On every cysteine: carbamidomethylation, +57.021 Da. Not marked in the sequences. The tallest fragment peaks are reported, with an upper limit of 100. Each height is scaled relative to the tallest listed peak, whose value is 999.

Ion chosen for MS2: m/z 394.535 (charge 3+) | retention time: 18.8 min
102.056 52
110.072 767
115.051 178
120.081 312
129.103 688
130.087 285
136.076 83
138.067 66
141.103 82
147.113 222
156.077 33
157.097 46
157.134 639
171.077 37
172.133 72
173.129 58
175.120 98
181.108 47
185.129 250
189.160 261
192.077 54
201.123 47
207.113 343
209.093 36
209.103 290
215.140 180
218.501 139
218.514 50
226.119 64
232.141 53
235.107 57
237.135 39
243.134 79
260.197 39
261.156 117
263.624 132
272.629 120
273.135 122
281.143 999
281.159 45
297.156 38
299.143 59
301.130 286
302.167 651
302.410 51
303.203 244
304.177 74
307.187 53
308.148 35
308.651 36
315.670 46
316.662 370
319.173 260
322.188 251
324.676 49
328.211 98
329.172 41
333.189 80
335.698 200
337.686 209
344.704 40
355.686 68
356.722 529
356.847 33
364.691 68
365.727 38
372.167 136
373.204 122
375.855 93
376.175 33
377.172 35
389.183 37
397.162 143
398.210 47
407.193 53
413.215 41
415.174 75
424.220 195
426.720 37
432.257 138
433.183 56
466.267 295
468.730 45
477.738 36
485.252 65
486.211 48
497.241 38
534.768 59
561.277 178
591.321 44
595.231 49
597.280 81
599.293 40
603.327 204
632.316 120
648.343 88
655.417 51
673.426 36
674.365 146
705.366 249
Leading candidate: IESFGSK(+114.04)SGR, very strong
Calculated monoisotopic mass: 1180.5836 Da; Explained intensity: 11%; Cleavages seen: 8 of 9; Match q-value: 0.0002; Protein: Peptidyl-prolyl cis-trans isomerase F, mitochondrial (PPIF, P30405); Location: 184-193; Protein's organism: Homo sapiens; Order not fixed by the main ion series: I1-E2
Peak identities: F immonium at 120.081, y_3 at 319.173, y_6 at 705.366, a_2 at 215.140, y_1 at 175.120, y_5 at 648.343, b_2 at 243.134, y_2 at 232.141, E immonium at 102.056, y_5 2+ at 324.676, y_5-H2O 2+ at 315.670, y_4 2+ at 281.159, y_7 2+ at 426.720

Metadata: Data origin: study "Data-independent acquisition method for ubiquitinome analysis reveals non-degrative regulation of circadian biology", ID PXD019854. The sample derives from Homo sapiens. The study develops a data-independent acquisition workflow for antibody-enriched diGly (ubiquitin remnant) peptides and applies it to TNF signaling and the circadian ubiquitinome in human cell lines. Enzyme: trypsin. MS/MS on Q Exactive, fragmentation by HCD.